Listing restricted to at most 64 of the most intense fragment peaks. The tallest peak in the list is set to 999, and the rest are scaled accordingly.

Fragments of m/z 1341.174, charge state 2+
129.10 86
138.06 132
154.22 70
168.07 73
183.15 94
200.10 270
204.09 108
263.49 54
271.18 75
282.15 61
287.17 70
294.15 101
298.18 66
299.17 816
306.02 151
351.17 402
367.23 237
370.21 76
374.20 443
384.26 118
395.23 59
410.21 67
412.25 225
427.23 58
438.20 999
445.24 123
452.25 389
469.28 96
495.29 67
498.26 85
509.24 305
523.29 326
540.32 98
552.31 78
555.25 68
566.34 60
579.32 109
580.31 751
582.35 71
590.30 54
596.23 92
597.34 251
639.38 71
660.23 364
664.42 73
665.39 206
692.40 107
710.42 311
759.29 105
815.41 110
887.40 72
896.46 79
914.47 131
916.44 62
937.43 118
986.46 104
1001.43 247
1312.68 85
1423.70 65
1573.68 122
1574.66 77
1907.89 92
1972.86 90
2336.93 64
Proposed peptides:
- QAVLGAGLPISTPC(cam)TTINKVC(triox)ASGM(ox)K | 90%
Modifications: carbamidomethylation on C14, trioxidation on C21 and oxidation on M25
Molecular formula: C111H193N31O39S3
Monoisotopic mass: 2680.3234 Da
Share of listed intensity explained: 74%
Protein: Acetyl-CoA acetyltransferase, mitochondrial (ACAT1, P24752)
Position in protein: 106-131
Protein's organism: Homo sapiens
Precursor neutral mass: 2680.333 Da
Identified fragments: y1-18 (129.10); b2 (200.10); a3 (271.18); b3-17 (282.15); y3-64 (287.17); y2 (294.15); internal PIS (298.18); b3 (299.17); y3 (351.17); y4-64 (374.20); a4 (384.26); b4-17 (395.23); b4 (412.25); y4 (438.20); y5-64 (445.24); b5-17 (452.25); b5 (469.28); y5 (509.24); b6-17 (523.29); b6 (540.32); b7-18 (579.32); b7-17 (580.31); y6-64 (596.23); b7 (597.34); y6 (660.23); b8-18 (692.40); b8 (710.42); y7 (759.29); y8 (887.40); y9-64 (937.43); y18^2+ (986.46); y9 (1001.43); y14 (1573.68)

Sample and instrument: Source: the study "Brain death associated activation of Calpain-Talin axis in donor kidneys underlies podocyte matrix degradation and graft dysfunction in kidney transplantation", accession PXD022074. Taxonomy: Homo sapiens. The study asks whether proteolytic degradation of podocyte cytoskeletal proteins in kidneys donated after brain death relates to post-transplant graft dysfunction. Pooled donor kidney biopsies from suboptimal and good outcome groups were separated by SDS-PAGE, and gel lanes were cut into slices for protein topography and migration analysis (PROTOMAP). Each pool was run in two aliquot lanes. Sample details: run type: fraction series; material: kidney cortex biopsy, pooled; fraction: gel slice 15. Digested with trypsin. Instrument | Q Exactive HF.